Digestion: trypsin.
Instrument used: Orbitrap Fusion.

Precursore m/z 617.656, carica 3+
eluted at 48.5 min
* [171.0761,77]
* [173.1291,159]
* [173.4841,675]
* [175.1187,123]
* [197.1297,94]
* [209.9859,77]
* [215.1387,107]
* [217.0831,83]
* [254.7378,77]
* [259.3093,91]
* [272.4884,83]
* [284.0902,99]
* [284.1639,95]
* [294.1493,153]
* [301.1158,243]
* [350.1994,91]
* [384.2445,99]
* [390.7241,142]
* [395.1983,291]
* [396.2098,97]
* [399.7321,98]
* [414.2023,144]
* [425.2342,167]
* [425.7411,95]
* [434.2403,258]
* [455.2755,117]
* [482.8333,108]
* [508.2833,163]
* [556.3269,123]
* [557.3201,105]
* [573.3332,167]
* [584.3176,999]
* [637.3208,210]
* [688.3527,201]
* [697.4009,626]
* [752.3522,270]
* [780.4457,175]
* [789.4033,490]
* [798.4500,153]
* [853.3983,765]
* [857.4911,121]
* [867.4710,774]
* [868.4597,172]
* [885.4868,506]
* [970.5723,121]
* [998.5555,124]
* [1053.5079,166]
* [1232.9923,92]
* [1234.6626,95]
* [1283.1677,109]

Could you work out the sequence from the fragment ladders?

The precursor, m/z 617.656 with charge state 3+, has neutral mass 1849.946 Da.

y ladder, read from the C-terminal end, beginning with water plus a proton (19.018):
y2 294.1493: +275.1315 = a gap that could be F + Q, or K + M(+15.99)
y3 395.1983: +101.0490 = T
y4 508.2833: +113.0850 = L/I
y5 637.3208: +129.0375 = maybe E
y6 752.3522: +115.0314 = D
y7 853.3983: +101.0461 = T
y9 1053.5079: +200.1096 = a gap that could be L/I + S, or T + V
Final y -> MH+: 797.45 = residues left unassigned

The b ions, taken from the N-terminus, build up from a proton (1.007):
b 455.2755: +454.2682 = residues left unassigned
b 584.3176: +129.0421 = E
b 697.4009: +113.0833 = L/I
b 798.4500: +101.0491 = T
b 885.4868: +87.0368 = S
b 998.5555: +113.0687 = L/I

Partial sequence: <gap 454.2682>ELTSLTD<gap 129.0375>LT<gap 275.1315>. L is written for L/I.

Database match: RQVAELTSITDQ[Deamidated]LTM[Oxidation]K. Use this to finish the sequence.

454.2682 Da is RQVA, whose residues add up to 454.265.
129.0375 Da is Q[Deamidated], whose residues add up to 129.043.
275.1315 Da is M[Oxidation]K, whose residues add up to 275.130.
Calculated mass 1849.946 Da; observed 1849.946 Da.

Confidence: confident, 99%
Peak labels: [(584.3176, "b5"), (867.4710, "b8-H2O"), (853.3983, "y7"), (697.4009, "b6"), (885.4868, "b8"), (789.4033, "y7-CH4SO"), (395.1983, "y3"), (752.3522, "y6"), (434.2403, "b8-H2O(2+)"), (637.3208, "y5"), (688.3527, "y6-CH4SO"), (780.4457, "b7-H2O"), (868.4597, "b8-NH3"), (1053.5079, "y9"), (508.2833, "y4"), (294.1493, "y2"), (798.4500, "b7"), (390.7241, "b7-H2O(2+)"), (998.5555, "b9"), (857.4911, "a8"), (970.5723, "a9"), (455.2755, "b4"), (215.1387, "int LT"), (399.7321, "b7(2+)"), (197.1297, "int LT-H2O"), (217.0831, "int TD")]